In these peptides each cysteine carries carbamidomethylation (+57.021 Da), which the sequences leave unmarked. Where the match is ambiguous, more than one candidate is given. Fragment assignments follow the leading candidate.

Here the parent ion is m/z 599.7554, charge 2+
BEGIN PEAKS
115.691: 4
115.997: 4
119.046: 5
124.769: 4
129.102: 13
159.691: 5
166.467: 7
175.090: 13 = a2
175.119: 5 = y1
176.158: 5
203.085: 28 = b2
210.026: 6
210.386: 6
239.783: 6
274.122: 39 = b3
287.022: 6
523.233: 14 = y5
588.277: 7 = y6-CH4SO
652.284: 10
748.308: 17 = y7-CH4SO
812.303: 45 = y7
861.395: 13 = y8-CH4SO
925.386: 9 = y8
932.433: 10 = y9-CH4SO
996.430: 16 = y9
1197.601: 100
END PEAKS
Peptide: MAALCEGM(+15.99)SGR - very high, 99%
Theoretical neutral mass: 1197.4940 Da | Bonds covered: 5 of 10 | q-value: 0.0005 | Organism: Drosophila melanogaster | Measured neutral mass: 1197.496 Da | Order taken from the database: M1-A2, C5-E6, G7-G10

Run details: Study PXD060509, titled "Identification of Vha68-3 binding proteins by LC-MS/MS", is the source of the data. The sample was obtained from Drosophila melanogaster. Sample conditions: strain: S2 cell line; material: cells; extract: anti-HA immunoprecipitate, in-gel digest. The protein sample was treated with trypsin for digestion. Instrument used: Orbitrap Fusion Lumos. Processing: isotope clusters collapsed and converted to charge 1; other peaks left as measured.